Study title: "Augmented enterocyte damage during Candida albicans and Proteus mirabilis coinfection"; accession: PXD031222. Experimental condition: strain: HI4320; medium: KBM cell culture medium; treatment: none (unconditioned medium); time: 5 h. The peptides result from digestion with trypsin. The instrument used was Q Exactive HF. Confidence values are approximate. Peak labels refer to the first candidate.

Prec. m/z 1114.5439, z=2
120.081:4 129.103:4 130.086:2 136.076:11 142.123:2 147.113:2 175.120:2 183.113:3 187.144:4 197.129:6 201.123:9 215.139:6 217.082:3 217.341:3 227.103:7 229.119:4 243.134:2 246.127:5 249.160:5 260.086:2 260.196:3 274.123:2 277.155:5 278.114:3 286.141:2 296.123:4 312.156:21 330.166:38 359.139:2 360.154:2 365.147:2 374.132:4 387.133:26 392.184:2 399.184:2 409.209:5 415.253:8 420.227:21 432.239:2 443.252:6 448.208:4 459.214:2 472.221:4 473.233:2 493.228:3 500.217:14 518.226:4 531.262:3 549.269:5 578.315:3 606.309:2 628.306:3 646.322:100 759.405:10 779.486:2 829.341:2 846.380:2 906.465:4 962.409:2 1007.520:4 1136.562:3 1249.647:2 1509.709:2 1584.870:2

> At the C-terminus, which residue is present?
Lysine (K).

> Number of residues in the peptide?
19 residues.

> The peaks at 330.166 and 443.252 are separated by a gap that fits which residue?
The separation is 113.086, consistent with leucine or isoleucine (L/I) at residue mass 113.084.

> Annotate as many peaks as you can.
immonium F 120.081, y1-H2O 129.103, y1-NH3 130.086, immonium Y 136.076, y1 147.113, a2 187.144, b2-H2O 197.129, internal DL-CO 201.123, b2 215.139, internal TD 217.082, internal PE 227.103, internal DL 229.119, internal IE 243.134, internal C[+57.0215]L-CO 246.127, internal LY-CO 249.160, internal SGD 260.086, y2 260.196, internal C[+57.0215]L 274.123, internal LY 277.155, internal YN 278.114, internal GDI 286.141, b3-H2O 312.156, b3 330.166, internal YNS 365.147, internal NSGD 374.132, internal PEC[+57.0215] 387.133, internal DLY 392.184, a4 415.253, y3 420.227, b4 443.252, internal TDLY 493.228, internal IPEC[+57.0215] 500.217, y4-H2O 531.262, y4 549.269, a5 578.315, b5 606.309, y5-H2O 628.306, y5 646.322, y6 759.405, b9-NH3 962.409, y8 1007.520, y9 1136.562, y10 1249.647

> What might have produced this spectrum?
LTDLYNSGDIETFIPEC[+57.0215]LK
Estimated confidence: near certain
Lower-ranked matches: n/a

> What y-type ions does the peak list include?
y1, y2, y3, y4, y5, y6, y8, y9 and y10.

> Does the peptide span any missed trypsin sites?
It has none.

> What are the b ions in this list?
b2, b3, b4 and b5.

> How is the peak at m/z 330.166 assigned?
m/z 330.166 = b3; the first 3 residues (LTD), charge 1+.